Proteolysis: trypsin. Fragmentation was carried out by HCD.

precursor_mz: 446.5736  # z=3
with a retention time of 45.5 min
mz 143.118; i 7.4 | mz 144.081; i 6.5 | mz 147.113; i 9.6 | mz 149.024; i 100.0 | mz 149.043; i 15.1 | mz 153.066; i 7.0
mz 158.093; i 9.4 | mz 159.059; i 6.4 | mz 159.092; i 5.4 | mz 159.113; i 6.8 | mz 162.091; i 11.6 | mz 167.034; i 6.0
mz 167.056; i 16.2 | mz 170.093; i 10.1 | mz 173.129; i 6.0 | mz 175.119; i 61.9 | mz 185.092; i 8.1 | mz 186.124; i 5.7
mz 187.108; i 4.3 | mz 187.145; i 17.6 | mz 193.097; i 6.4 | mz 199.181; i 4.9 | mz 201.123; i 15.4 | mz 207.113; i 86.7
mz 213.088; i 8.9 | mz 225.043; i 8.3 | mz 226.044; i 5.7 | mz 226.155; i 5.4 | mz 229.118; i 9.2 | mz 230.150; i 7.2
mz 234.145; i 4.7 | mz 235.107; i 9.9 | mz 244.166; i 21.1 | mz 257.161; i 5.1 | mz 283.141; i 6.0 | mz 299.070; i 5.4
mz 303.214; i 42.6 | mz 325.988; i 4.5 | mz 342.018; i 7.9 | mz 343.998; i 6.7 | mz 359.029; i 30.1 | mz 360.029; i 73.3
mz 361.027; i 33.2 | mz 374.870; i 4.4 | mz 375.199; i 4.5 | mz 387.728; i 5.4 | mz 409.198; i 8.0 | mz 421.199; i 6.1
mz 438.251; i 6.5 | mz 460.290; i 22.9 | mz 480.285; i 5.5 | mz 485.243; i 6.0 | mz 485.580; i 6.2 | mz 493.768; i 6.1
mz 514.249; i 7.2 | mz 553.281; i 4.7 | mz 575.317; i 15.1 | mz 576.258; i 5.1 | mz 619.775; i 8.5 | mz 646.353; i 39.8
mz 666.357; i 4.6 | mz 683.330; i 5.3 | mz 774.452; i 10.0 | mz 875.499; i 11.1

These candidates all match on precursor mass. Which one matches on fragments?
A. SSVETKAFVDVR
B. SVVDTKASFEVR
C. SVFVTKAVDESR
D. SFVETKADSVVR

Best fit: D
Matched b and y fragment ions: 1 for A, 2 for B, 2 for C and 9 for D.

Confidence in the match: very high, 99%
Assignments: y1-NH3 at 158.093; y1 at 175.119; a2 at 207.113; b2 at 235.107; y2-NH3 at 257.161; y7^2 at 387.728; y8^2 at 438.251; y4 at 460.290; y9-H2O^2 at 493.768; y5 at 575.317; y6 at 646.353; y7 at 774.452; y8 at 875.499